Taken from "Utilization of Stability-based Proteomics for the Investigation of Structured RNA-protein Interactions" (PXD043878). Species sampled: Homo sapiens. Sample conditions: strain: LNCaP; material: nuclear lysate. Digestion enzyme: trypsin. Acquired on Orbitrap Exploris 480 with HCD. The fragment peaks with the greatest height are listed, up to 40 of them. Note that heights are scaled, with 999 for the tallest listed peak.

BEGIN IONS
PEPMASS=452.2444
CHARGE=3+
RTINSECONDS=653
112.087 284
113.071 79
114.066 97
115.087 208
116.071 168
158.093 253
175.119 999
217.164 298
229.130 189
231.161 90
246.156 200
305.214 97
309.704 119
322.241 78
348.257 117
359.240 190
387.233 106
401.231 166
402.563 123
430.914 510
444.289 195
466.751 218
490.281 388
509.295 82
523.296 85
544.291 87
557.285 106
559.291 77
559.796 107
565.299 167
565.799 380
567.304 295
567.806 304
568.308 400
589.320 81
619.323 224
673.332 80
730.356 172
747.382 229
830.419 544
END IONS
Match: (tmtpro)-RM(ox)QEMIAR
Confidence: 0.99
Calculated monoisotopic mass: 1353.7182 Da
Precursor mass error: -5.0 ppm
Share of listed intensity explained: 51%
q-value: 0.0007
Protein: Septin-2 (SEPTIN2, Q15019)
Measured neutral mass: 1353.711 Da
Order taken from the database: none
Peak assignments:
175.119 → y1
246.156 → y2
359.240 → y3
490.281 → y4
619.323 → y5
747.382 → y6
231.161 → b1^2
158.093 → y1-17
229.130 → y2-17
730.356 → y6-17
830.419 → y7-64
430.914 → prec-64^3
112.087 → R-17 immonium
305.214 → tag ion